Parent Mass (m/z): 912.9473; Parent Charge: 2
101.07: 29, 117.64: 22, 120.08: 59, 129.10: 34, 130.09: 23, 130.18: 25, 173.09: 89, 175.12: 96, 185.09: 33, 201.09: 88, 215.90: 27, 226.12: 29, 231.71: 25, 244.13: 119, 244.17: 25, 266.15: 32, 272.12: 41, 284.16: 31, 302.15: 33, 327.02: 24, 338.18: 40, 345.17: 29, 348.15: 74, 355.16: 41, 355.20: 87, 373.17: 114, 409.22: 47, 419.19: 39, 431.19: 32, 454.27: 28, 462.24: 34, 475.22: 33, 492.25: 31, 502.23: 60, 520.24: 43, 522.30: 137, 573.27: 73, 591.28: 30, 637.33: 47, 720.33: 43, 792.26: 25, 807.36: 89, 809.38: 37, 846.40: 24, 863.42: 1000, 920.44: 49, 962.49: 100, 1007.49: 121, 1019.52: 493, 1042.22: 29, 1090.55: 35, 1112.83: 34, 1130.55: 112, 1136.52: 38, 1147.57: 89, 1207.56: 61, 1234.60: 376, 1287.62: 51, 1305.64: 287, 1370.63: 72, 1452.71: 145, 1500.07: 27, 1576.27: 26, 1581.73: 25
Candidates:
* TAAEFASQGVPEDLAYR (0.90)
Modified residues: none
Share of listed intensity explained: 76%
Bonds covered: 14 of 16
Measured neutral mass: 1823.880 Da
Stretches of unproven order: T1-A2, P11-E12
Explained peaks:
- 101.07: imm Q
- 120.08: imm F
- 173.09: b2
- 175.12: y1
- 201.09: AE internal
- 226.12: b3-H2O
- 244.13: b3
- 272.12: AAE internal
- 338.18: y2
- 345.17: a4
- 348.15: AEF internal
- 355.16: b4-H2O
- 373.17: b4
- 409.22: y3
- 419.19: AAEF internal
- 492.25: a5
- 502.23: b5-H2O
- 520.24: b5
- 522.30: y4
- 573.27: b6-H2O
- 591.28: b6
- 637.33: y5
- 846.40: y7-NH3
- 863.42: y7
- 962.49: y8
- 1019.52: y9
- 1130.55: y10-NH3
- 1147.57: y10
- 1234.60: y11
- 1287.62: y12-H2O
- 1305.64: y12
- 1452.71: y13

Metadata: Organisms in this study: Homo sapiens and Mycobacterium tuberculosis H37Rv. Sample details: material: exhaled breath condensate; extract: total protein, trypsin digest. Protein cleavage by trypsin. Acquisition was done on Q Exactive HF-X.